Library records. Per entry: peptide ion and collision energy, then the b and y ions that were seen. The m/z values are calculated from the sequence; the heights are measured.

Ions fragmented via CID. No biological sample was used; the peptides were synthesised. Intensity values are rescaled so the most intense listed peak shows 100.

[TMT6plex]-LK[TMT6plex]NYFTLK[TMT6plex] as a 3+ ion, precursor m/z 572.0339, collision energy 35
188.642 3 y1(2+)
343.254 9 b1
350.760 12 b2(2+)
376.276 39 y1
407.781 32 b3(2+)
450.773 13 y5(2+)
489.360 100 y2
507.795 16 y6(2+)
590.407 48 y3
613.371 43 b6(2+)
669.913 19 b7(2+)
686.424 38 y7(2+)
700.512 3 b2
737.476 34 y4
814.555 4 b3
900.539 13 y5
977.618 2 b4
1014.582 8 y6
1124.687 2 b5
1225.734 1 b6
1338.819 1 b7

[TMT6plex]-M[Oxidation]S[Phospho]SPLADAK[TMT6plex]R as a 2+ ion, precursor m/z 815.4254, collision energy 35
377.206 7 b1
500.311 1 y7(2+)
532.377 4 y2
543.827 3 y8(2+)
544.204 9 b2
603.414 100 y3
627.326 12 y9(2+)
631.236 2 b3
718.441 17 y4
728.289 5 b4
789.478 7 y5
841.373 4 b5
902.562 3 y6
912.410 11 b6
999.615 39 y7
1027.437 50 b7
1086.647 36 y8
1098.474 3 b8
1253.645 4 y9
1455.732 5 b9

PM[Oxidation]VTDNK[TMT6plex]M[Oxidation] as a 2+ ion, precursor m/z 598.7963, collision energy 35
245.095 25 b2
344.164 25 b3
427.218 6 y5(2+)
445.212 6 b4
476.752 6 y6(2+)
516.273 100 b7(2+)
523.311 19 y2
550.270 19 y7(2+)
560.238 44 b5
637.354 50 y3
752.381 25 y4
853.429 44 y5
952.497 44 y6
1031.539 12 b7

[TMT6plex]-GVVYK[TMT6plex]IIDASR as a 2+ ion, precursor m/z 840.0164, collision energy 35
287.192 2 b1
333.188 36 y3
386.260 12 b2
448.215 10 y4
485.328 10 b3
503.328 4 b5(2+)
516.324 2 y7(2+)
559.871 6 b6(2+)
561.299 9 y5
597.856 5 y8(2+)
616.413 7 b7(2+)
647.390 47 y9(2+)
648.392 7 b4
674.383 50 y6
696.924 6 y10(2+)
709.445 14 b9(2+)
752.961 14 b10(2+)
1005.650 10 b5
1031.641 7 y7
1118.734 11 b6
1194.704 16 y8
1231.818 8 b7
1293.773 13 y9
1346.845 100 b8
1392.841 9 y10
1417.882 1 b9
1504.914 21 b10

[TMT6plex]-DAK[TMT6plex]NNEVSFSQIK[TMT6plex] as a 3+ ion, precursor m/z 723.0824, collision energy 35
345.197 14 b1
376.276 36 y1
387.250 3 b3(2+)
416.234 2 b2
444.271 8 b4(2+)
489.360 34 y2
501.293 17 b5(2+)
565.814 100 b6(2+)
615.348 75 b7(2+)
617.418 21 y3
640.856 2 y9(2+)
658.864 49 b8(2+)
704.450 50 y4
732.398 11 b9(2+)
773.492 2 b3
775.914 34 b10(2+)
839.944 36 b11(2+)
851.519 26 y5
876.506 6 y11(2+)
887.535 5 b4
896.486 30 b12(2+)
912.025 24 y12(2+)
938.551 56 y6
1001.578 2 b5
1037.619 20 y7
1130.621 3 b6
1166.662 3 y8
1229.689 4 b7
1280.705 2 y9
1316.721 1 b8
1394.748 2 y10
1463.789 1 b9

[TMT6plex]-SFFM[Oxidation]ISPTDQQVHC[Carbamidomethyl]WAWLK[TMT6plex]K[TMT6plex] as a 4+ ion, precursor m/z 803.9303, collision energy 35
317.202 5 b1
344.904 5 y4(3+)
367.270 5 y2(2+)
376.276 23 y1
423.812 9 y3(2+)
464.271 9 b2
516.852 18 y4(2+)
529.639 23 y8(3+)
552.371 18 y5(2+)
562.662 5 y9(3+)
611.339 23 b3
645.410 45 y6(2+)
648.034 14 y11(3+)
686.377 100 y12(3+)
725.426 91 y7(2+)
733.534 14 y2
752.410 100 y14(3+)
758.374 36 b4
781.421 86 y15(3+)
793.955 68 y8(2+)
819.116 5 y16(3+)
843.489 55 y9(2+)
846.618 14 y3
868.127 9 y17(3+)
871.459 32 b5
882.435 18 b13(2+)
907.519 27 y10(2+)
917.150 9 y18(3+)
946.482 18 b19(3+)
958.491 45 b6
962.450 23 b14(2+)
971.548 14 y11(2+)
1029.061 18 y12(2+)
1032.697 9 y4
1055.543 14 b7
1079.585 14 y13(2+)
1091.008 18 b16(2+)
1103.734 9 y5
1128.112 77 y14(2+)
1171.628 18 y15(2+)
1271.618 9 b9
1449.844 5 y7
1626.803 5 b12

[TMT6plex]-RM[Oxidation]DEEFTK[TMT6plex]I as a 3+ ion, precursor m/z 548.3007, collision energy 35
324.670 8 b3(2+)
389.192 2 b4(2+)
453.713 3 b5(2+)
489.360 5 y2
527.247 100 b6(2+)
533.307 1 b2
590.407 2 y3
737.476 3 y4
866.518 1 y5
995.561 5 y6

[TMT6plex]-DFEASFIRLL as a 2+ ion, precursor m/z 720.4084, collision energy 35
245.186 1 y2
345.197 18 b1
401.287 4 y3
492.266 6 b2
514.371 5 y4
548.313 1 y9(2+)
598.319 100 b8(2+)
621.308 32 b3
654.861 21 b9(2+)
661.440 6 y5
692.345 23 b4
748.472 6 y6
779.377 16 b5
819.509 35 y7
926.446 26 b6
948.551 10 y8
1039.530 11 b7
1095.620 29 y9

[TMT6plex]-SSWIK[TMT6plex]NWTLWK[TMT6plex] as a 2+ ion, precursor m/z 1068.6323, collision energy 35
317.202 3 b1
376.276 48 y1
404.234 8 b2
530.831 3 b5(2+)
562.355 100 y2
587.853 3 b6(2+)
590.314 30 b3
675.439 49 y3
680.893 7 b7(2+)
703.398 30 b4
717.437 14 y7(2+)
731.416 27 b8(2+)
773.979 25 y8(2+)
776.487 58 y4
787.958 44 b9(2+)
867.019 21 y9(2+)
880.998 32 b10(2+)
910.535 42 y10(2+)
962.566 50 y5
1060.656 40 b5
1076.609 38 y6
1174.698 48 b6
1360.778 45 b7
1433.867 63 y7
1461.825 46 b8
1546.951 30 y8
1574.910 71 b9
1733.030 21 y9
1760.989 51 b10
1820.062 11 y10

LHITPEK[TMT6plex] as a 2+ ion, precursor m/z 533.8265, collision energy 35
251.150 56 b2
346.192 3 b6(2+)
352.213 1 y4(2+)
364.234 61 b3
376.276 6 y1
465.282 60 b4
477.285 19 y6(2+)
505.318 4 y2
602.371 100 y3
691.377 1 b6
703.419 70 y4
816.503 63 y5

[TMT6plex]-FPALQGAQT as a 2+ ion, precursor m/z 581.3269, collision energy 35
248.124 28 y2
376.183 16 y4
377.239 37 b1
474.291 6 b2
504.241 66 y5
545.328 34 b3
617.325 12 y6
658.413 53 b4
688.362 3 y7
785.415 37 y8
786.471 91 b5
843.493 12 b6
914.530 100 b7
1042.588 3 b8